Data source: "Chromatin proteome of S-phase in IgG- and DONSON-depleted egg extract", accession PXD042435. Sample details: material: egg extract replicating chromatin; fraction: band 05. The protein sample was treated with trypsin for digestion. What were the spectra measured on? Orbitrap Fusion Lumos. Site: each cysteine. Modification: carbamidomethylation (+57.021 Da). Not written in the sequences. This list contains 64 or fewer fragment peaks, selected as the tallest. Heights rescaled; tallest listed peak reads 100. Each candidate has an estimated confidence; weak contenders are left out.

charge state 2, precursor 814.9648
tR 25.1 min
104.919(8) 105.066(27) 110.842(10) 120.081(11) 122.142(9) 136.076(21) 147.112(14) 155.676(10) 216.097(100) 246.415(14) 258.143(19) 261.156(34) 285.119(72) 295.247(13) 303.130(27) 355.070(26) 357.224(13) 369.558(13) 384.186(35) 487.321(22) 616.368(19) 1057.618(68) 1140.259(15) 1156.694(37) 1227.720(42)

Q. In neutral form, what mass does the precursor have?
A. First m/z − 1.00728, then × 2: 1627.915 Da.

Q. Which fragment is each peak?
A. 147.112 y1, 216.097 b2, 258.143 internal-SVA, 261.156 y2, 285.119 b3-H2O, 303.130 b3, 384.186 b4-H2O, 487.321 y4, 616.368 y5, 1057.618 y9, 1156.694 y10, 1227.720 y11

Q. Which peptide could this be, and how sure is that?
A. SQSVAVSQLLELINK, 99%

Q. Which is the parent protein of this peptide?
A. Maternal DNA replication licensing factor mcm3 (mmcm3, P49739), residues 759 to 773.

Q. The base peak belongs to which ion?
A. m/z 216.097 is labelled b2, which refers to the first 2 residues (SQ), charge 1+.